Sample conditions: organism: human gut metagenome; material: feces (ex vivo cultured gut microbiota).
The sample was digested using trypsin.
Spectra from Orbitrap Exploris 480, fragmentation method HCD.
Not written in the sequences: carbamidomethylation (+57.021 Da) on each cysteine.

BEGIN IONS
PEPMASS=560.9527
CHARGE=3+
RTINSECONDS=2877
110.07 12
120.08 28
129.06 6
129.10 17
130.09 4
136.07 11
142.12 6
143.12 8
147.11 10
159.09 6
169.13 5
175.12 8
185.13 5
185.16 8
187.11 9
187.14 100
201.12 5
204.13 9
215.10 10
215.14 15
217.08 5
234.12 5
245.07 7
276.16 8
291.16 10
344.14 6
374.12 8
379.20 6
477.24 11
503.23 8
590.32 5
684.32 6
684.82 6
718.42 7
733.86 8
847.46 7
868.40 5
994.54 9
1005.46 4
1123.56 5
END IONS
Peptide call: TIVDEEFEKIWSGK, 0.99
Modified residues: none | Elemental formula: C77H117N17O25 | Calculated monoisotopic mass: 1679.8407 Da | Error: -2.6 ppm | Intensity explained: 72% | Bonds covered: 11 of 13 | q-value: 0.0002
Assignments:
120.08	immonium F
129.10	y1-H2O+
130.09	y1-NH3+
147.11	y1+
159.09	immonium W
187.14	a2+
204.13	y2+
215.10	internal VD
215.14	b2+
217.08	internal DE-CO
245.07	internal DE
291.16	y3+
344.14	internal VDE
374.12	internal DEE
477.24	y4+
590.32	y5+
684.32	y11++
684.82	y11++ isotope
718.42	y6+
733.86	y12++
847.46	y7+
994.54	y8+
1123.56	y9+